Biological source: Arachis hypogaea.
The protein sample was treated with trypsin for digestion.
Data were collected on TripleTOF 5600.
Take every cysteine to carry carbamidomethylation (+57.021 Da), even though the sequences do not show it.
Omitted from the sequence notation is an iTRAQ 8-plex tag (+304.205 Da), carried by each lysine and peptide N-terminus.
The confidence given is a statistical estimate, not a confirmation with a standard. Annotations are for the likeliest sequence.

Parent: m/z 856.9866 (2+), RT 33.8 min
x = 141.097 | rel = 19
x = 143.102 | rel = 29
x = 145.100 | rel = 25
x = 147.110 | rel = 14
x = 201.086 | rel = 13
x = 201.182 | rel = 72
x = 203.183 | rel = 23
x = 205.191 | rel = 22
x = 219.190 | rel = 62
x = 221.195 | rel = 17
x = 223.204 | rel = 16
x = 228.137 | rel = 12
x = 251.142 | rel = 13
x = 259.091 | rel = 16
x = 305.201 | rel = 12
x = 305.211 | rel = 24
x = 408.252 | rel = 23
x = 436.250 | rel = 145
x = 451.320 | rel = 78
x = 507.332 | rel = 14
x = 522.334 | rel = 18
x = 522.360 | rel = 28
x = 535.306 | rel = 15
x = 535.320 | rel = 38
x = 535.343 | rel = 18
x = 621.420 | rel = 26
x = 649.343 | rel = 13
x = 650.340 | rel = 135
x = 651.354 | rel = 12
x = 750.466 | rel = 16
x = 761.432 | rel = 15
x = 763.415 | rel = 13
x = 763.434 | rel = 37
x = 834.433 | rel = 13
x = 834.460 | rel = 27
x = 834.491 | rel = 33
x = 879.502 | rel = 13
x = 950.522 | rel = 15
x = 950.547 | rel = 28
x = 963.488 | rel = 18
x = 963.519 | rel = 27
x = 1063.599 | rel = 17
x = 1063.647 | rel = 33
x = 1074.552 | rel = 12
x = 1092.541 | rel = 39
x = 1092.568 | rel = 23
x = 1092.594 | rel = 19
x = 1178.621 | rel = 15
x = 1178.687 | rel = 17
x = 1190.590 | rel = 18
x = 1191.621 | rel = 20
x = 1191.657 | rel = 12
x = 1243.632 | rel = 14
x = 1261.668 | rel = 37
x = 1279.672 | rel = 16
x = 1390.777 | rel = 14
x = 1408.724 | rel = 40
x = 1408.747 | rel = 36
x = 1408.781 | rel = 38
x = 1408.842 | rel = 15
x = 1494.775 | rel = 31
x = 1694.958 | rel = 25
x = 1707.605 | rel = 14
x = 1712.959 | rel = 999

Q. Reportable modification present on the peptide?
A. No, there is none to report.

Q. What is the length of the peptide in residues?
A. It has 10 residues.

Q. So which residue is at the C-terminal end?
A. That is lysine (K).

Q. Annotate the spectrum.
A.
451.320 → y1 +K
522.360 → y2 +A
621.420 → y3 +V
750.466 → y4 +E
879.502 → y5 +E
950.547 → y6 +A
1063.647 → y7 +L
436.250 → b1 +M
535.320 → b2 +V
650.340 → b3 +D
763.434 → b4 +L
834.460 → b5 +A
963.519 → b6 +E
1092.568 → b7 +E
1191.621 → b8 +V
1074.552 → b7-H2O
408.252 → a1
507.332 → a2
305.211 → intact tag

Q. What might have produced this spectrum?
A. {"MVDLAEEVAK": "99%"}

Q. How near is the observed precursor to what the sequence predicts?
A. The mass error is -3.1 ppm, as the calculated m/z is 856.9893.

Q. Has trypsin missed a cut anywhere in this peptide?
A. No missed cleavages.

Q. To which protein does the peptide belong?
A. E1 ubiquitin-activating enzyme (Ahy_A07g032472, A0A445C6Y4), residues 1143 to 1152.

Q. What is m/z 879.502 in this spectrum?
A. The peak at m/z 879.502 is assigned to y5, which represents the last 5 residues (EEVAK), charge 1+.